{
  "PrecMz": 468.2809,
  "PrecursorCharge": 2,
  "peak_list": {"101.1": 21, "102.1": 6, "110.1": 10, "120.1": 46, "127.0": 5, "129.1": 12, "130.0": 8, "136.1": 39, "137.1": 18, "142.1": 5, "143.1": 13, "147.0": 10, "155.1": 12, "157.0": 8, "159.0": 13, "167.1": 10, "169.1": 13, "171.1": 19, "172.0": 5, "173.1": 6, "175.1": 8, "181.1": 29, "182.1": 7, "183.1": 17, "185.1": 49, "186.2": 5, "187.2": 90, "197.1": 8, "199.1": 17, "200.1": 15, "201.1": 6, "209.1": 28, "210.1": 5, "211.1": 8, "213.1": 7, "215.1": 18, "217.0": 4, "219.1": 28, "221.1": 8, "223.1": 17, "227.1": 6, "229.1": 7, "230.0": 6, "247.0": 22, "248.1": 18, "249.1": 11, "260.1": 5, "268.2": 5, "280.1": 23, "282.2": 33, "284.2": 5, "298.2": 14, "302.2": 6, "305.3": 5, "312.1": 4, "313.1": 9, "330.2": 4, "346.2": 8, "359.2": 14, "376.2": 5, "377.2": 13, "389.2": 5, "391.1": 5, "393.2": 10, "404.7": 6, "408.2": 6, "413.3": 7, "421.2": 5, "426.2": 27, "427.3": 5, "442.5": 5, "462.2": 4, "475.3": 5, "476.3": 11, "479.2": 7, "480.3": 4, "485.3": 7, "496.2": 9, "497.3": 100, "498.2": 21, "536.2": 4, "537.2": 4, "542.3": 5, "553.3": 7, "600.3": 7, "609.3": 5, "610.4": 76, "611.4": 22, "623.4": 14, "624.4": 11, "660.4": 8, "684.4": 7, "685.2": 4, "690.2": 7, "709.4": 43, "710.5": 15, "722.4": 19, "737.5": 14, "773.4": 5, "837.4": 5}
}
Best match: EPVLAQLR(+10) (very high, 99%)
Elemental formula: C35[13C]6H72N8[15N]4O12
Explained intensity: 32%
Protein match: Enhancer of mRNA-decapping protein 4 (EDC4, Q6P2E9)
Position in protein: 1168-1175
Residues whose order the peaks leave open: E1-P2, Q6-L7
Ion assignments:
ion	m/z
y1-H2O	167.1
y1	185.1
a2	199.1
b2-H2O	209.1
b2	227.1
y2 or a3	298.2
y3-H2O	408.2
b4-H2O	421.2
y3	426.2
y3 iso1	427.3
y4	497.3
y4 iso1	498.2
y5	610.4
y5 iso1	611.4
y6	709.4
y6 iso1	710.5

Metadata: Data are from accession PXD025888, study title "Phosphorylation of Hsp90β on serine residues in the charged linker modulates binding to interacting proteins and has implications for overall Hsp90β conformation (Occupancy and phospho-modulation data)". Origin (species): Homo sapiens. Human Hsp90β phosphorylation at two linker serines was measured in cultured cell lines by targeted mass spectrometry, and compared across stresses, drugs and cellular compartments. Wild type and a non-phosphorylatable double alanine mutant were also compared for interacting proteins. Acquisition was done on Orbitrap Fusion. Fragment masses are of low resolution, good to about 0.5 m/z.